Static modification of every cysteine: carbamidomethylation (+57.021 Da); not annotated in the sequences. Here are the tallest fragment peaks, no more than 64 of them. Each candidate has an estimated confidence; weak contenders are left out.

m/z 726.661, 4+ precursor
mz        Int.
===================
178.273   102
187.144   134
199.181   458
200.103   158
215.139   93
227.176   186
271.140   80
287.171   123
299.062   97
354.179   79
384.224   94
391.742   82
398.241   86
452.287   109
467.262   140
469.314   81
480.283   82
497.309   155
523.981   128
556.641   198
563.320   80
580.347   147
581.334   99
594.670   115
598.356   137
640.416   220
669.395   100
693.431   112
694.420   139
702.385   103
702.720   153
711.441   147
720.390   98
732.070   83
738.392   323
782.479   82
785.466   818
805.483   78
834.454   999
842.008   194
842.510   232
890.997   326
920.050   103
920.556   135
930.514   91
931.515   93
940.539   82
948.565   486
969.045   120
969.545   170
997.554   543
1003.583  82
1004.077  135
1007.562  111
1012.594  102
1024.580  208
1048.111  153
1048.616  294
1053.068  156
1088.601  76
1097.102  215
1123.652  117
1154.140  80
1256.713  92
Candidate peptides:
1) LLGNVTIAQGGVLPNIHQNLLPKKS[+79.9663]AK (prob. 99%)
Share of listed intensity explained: 80%
Cleavages seen: 12 of 26
Order taken from the database: G3-N4, P14-L21, P22-K27
Peak assignments:
187.144: int TI-CO
199.181: a2
200.103: int AQ
215.139: int TI
227.176: b2
271.140: int GNV
287.171: y3-H3PO4
384.224: int LGNV
398.241: b4
469.314: a5
480.283: b5-NH3
497.309: b5
556.641: y14+++
580.347: b6-H2O
581.334: b6-NH3
598.356: b6
640.416: y6-H3PO4
693.431: b7-H2O
694.420: b7-NH3
711.441: b7
738.392: y6
782.479: b8
785.466: y14-H3PO4++
834.454: y14++
842.008: y15-H3PO4++
842.510: y15-H3PO4++ iso1
890.997: y15++
920.050: y17-H3PO4++
920.556: y17-H3PO4++ iso1
940.539: y16++
948.565: y18-H3PO4++
969.045: y17++
969.545: y17++ iso1
997.554: y18++
1007.562: b11-NH3
1012.594: y19-H3PO4++
1024.580: b11
1048.111: y20-H3PO4++
1048.616: y20-H3PO4++ iso1
1053.068: y19-NH3++
1097.102: y20++
1123.652: b12

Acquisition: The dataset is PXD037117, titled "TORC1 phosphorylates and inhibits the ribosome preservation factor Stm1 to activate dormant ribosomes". Species listed for the study: Saccharomyces cerevisiae and Homo sapiens. Sample conditions: extract: phosphopeptides (Fe(III)-IMAC enrichment). The measurements were made on Orbitrap Fusion Lumos.